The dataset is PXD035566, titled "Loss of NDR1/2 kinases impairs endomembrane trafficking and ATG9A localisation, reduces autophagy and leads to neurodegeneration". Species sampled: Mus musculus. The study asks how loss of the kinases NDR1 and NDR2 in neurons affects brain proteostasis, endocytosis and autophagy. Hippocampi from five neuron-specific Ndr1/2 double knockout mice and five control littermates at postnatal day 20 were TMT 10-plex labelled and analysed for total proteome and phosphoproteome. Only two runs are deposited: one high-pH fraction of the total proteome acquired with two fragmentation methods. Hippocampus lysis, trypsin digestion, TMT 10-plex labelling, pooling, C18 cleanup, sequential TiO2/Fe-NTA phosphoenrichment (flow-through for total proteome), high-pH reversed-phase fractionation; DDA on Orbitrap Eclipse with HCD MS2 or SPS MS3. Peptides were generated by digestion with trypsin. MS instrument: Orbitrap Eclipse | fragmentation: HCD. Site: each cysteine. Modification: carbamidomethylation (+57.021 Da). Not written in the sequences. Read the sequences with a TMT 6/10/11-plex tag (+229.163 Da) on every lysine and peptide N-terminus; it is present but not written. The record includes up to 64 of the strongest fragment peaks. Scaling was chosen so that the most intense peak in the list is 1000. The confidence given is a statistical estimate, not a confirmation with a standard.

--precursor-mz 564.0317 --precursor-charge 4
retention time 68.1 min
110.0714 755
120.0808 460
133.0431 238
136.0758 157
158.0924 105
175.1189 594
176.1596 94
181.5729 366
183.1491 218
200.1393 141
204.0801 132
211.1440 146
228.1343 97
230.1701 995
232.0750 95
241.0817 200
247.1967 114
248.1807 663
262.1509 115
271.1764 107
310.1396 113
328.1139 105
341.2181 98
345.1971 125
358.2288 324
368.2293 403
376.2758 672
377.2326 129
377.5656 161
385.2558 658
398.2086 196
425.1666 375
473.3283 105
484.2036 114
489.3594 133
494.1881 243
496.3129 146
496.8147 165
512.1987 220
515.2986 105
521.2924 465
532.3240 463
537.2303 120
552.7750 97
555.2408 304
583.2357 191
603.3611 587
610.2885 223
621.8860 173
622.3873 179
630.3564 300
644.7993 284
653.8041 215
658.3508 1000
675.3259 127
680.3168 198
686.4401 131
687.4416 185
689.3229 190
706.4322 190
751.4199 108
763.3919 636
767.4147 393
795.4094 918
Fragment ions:
| m/z | ion |
|---|---|
| 110.0714 | imm. H |
| 120.0808 | imm. F |
| 133.0431 | imm. C(cam) |
| 136.0758 | imm. Y |
| 158.0924 | y1-NH3+ |
| 175.1189 | y1+ |
| 183.1491 | int. PI-CO |
| 204.0801 | int. CA-CO |
| 211.1440 | int. PI |
| 230.1701 | intact tag |
| 232.0750 | int. CA |
| 271.1764 | y2-NH3+ |
| 310.1396 | int. PPD |
| 328.1139 | int. PDD |
| 358.2288 | b1+ |
| 368.2293 | y3-NH3+ |
| 385.2558 | y3+ |
| 398.2086 | b4++ |
| 425.1666 | int. PPDD |
| 512.1987 | int. PPDDS |
| 515.2986 | y4-NH3+ |
| 521.2924 | b2+ |
| 532.3240 | y4+ |
| 552.7750 | b7++ |
| 583.2357 | int. PPDDSA |
| 603.3611 | y5+ |
| 610.2885 | b8++ |
| 630.3564 | a3+ |
| 644.7993 | b9-H2O++ |
| 653.8041 | b9++ |
| 658.3508 | b3+ |
| 680.3168 | b10-H2O++ |
| 689.3229 | b10++ |
| 763.3919 | y6+ |
| 767.4147 | a4+ |
| 795.4094 | b4+ |
Proposed peptide: QYHHPPDDSALCAFPIR 99%
Mods: only the fixed ones | Chemical formula: C98[13C]4H150N27[15N]O28S | Monoisotopic mass: 2252.1000 Da | Matched intensity: 70% | Bonds covered: 13 of 16 | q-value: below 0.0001 | Source protein: Plexin-A2 (Plxna2, P70207) | Protein's organism: Mus musculus | Neutral mass: 2252.098 Da | Stretches of unproven order: P5-D7, P15-I16